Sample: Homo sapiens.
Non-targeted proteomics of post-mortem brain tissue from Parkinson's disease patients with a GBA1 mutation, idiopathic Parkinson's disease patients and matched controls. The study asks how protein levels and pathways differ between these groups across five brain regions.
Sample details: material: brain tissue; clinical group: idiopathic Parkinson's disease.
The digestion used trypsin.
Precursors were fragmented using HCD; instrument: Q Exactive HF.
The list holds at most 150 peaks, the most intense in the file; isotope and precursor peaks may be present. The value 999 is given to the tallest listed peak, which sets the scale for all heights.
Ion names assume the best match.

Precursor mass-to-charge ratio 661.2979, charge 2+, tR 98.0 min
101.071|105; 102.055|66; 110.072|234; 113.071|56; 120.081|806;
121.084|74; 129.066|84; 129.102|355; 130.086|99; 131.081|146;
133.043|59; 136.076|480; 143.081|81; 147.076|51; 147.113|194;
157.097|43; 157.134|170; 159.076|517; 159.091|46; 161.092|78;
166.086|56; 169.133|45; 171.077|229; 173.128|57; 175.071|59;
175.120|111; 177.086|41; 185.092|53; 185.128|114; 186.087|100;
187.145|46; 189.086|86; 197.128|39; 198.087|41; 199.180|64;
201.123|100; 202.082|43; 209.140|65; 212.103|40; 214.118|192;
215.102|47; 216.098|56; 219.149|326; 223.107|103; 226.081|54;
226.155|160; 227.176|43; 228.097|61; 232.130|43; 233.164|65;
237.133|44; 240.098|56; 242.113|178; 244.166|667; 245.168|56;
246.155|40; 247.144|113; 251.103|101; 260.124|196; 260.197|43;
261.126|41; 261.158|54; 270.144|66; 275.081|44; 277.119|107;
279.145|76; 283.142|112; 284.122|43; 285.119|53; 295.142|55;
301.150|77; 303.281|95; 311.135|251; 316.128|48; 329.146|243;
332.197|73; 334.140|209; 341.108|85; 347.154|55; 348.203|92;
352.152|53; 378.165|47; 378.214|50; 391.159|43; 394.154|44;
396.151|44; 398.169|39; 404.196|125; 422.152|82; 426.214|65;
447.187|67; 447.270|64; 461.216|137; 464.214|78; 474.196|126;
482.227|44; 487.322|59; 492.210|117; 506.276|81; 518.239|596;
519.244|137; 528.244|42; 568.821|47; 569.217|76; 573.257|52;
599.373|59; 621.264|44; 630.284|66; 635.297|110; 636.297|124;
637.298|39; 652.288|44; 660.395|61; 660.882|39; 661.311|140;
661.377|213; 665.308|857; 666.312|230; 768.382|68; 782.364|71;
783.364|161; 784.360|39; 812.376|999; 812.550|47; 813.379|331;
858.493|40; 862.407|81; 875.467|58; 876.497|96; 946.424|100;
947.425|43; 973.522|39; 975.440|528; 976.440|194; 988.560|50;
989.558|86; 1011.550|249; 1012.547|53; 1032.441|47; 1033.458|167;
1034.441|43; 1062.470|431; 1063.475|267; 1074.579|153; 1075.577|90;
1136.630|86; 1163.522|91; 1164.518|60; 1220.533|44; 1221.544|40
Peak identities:
147.113 → y1 +K
244.166 → y2 +P
404.196 → y3 +C[+57.0215]
461.216 → y4 +G
518.239 → y5 +G
665.308 → y6 +F
812.376 → y7 +F
975.440 → y8 +Y
1062.470 → y9 +S
1163.522 → y10 +T
1220.533 → y11 +G
159.076 → b2 +TG
260.124 → b3 +T
347.154 → b4 +S
129.102 → y1-H2O
130.086 → y1-NH3
226.155 → y2-H2O
573.257 → y10-H2O++
242.113 → b3-H2O
329.146 → b4-H2O
492.210 → b5-H2O
131.081 → a2
232.130 → a3
652.288 → precursor-H2O++
161.092 → TS-CO internal
171.077 → TS-H2O internal
189.086 → TS internal
223.107 → SY-CO internal
251.103 → SY internal
275.081 → GGC[+57.0215] internal
295.142 → FF internal
334.140 → TSY-H2O internal
352.152 → TSY internal
398.169 → SYF internal
422.152 → FGGC[+57.0215] internal
120.081 → imm. F
133.043 → imm. C(cam)
136.076 → imm. Y
121.084 → imm. F isotope
245.168 → y2 isotope
261.126 → b3 isotope
519.244 → y5 isotope
666.312 → y6 isotope
813.379 → y7 isotope
976.440 → y8 isotope
1063.475 → y9 isotope
1164.518 → y10 isotope
1221.544 → y11 isotope
Match: TGTSYFFGGC[+57.0215]PK [secure]
Modifications: carbamidomethylation on C10
Elemental formula: C60H84N14O18S
Mass error: +0.3 ppm
Bond coverage: 11 of 11
Protein: Contactin-associated protein 1 (CNTNAP1, P78357)
Protein's organism: Homo sapiens
Stretches of unproven order: none